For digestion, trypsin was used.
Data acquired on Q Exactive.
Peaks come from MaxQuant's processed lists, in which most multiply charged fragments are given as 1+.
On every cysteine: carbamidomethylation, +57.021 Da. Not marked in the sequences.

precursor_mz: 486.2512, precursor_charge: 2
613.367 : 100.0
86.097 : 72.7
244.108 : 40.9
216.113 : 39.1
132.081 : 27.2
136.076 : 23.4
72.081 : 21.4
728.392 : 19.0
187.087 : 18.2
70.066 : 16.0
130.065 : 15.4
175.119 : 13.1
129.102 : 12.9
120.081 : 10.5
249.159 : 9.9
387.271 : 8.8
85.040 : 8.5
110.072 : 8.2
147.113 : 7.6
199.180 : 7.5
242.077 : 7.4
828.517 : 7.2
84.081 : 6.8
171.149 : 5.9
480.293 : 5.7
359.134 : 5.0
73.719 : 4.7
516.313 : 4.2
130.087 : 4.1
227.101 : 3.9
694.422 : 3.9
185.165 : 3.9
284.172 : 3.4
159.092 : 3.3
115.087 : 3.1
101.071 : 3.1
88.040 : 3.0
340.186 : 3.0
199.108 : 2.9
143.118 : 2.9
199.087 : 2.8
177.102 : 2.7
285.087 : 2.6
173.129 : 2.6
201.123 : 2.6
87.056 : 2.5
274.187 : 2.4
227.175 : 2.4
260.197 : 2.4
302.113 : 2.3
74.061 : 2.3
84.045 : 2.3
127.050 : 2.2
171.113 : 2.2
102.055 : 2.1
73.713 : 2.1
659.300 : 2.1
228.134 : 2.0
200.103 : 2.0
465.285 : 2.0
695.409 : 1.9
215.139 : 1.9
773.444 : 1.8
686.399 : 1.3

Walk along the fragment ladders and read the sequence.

Neutral precursor mass: 970.488 Da, from m/z 486.2512 at charge 2+.

Take water plus a proton (19.018) as the start and read the y series from the C-terminus:
y1 175.119: +156.101 = R
y2 274.187: +99.068 = V
y3 387.271: +113.084 = L/I
y4 516.313: +129.042 = E
y5 613.367: +97.054 = P
y6 728.392: +115.025 = D
From: last y ion; to: whole peptide (MH+); difference: 243.10 = perhaps D + K, or D + Q, or E + N, or G + W (order unknown)

Here is the b series, read from the N-terminus and starting from a proton (1.007):
b2 244.108: +243.101 = perhaps D + Q, or E + N, or G + W (order unknown)
b3 359.134: +115.026 = D

Combined: (243.101 Da)DPELVR. These steps give only the mass of each gap. L is written for L/I.

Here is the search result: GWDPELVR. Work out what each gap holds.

GW weighs 243.101, for the gap of 243.101.
Its calculated mass is 970.487 Da, and the precursor gives 970.488.

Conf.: confident, 99%
Annotated peaks: {"70.066": "immonium P", "72.081": "immonium V", "84.045": "immonium E-H2O", "86.097": "immonium L/I", "88.040": "immonium D", "102.055": "immonium E", "159.092": "immonium W", "175.119": "y1", "199.108": "int(PE-CO)", "216.113": "a2", "227.101": "int(PE)", "244.108": "b2", "274.187": "y2", "302.113": "int(WD)", "340.186": "int(PEL)", "359.134": "b3", "387.271": "y3", "516.313": "y4", "613.367": "y5", "728.392": "y6"}